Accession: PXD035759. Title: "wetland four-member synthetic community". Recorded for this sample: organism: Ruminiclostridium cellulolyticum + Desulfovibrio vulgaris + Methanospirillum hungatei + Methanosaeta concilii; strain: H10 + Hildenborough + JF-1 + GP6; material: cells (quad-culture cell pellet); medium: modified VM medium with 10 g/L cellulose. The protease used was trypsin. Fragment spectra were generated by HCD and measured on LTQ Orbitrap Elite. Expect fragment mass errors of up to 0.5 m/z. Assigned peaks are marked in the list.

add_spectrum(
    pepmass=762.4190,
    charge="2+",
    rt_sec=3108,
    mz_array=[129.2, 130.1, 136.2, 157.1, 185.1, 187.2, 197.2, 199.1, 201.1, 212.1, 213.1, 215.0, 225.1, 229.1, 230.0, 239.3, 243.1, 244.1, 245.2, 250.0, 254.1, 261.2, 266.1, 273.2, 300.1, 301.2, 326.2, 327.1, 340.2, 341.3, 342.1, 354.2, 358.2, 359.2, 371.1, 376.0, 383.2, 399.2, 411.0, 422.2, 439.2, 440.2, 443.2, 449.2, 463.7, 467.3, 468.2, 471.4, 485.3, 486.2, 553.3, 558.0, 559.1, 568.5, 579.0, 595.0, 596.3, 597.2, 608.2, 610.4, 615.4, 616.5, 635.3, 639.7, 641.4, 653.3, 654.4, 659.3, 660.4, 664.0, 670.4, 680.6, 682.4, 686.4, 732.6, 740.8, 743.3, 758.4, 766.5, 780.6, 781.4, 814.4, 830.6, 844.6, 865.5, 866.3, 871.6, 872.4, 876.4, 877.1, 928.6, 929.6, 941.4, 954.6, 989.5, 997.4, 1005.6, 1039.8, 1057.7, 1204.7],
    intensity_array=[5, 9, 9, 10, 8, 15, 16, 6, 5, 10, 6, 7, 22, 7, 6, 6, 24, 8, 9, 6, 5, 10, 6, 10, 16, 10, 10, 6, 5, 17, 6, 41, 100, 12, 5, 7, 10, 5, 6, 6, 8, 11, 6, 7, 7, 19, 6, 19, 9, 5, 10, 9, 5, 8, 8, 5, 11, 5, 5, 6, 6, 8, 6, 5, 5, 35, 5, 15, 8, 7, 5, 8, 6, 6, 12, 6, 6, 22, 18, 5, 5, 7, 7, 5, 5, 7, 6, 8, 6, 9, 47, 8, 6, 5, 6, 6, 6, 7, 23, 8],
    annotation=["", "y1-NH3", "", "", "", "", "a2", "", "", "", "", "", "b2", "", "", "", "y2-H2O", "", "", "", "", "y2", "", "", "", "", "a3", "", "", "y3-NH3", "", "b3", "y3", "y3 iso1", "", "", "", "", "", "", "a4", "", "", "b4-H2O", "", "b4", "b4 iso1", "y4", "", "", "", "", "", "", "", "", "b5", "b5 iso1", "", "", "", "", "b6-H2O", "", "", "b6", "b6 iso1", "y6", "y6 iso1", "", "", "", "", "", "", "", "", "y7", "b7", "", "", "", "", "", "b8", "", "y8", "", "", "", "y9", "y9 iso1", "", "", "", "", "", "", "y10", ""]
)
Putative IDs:
* (pyro)-QLELEGLVTSIPNK 0.99
Explained intensity: 52% | Source protein: Transcriptional regulator, GntR family (Ccel_2175, B8I484) | Position in protein: 61-74 | Species: Ruminiclostridium cellulolyticum | Neutral mass: 1522.823 Da | Order taken from the database: Q1-L2, T9-S10, N13-K14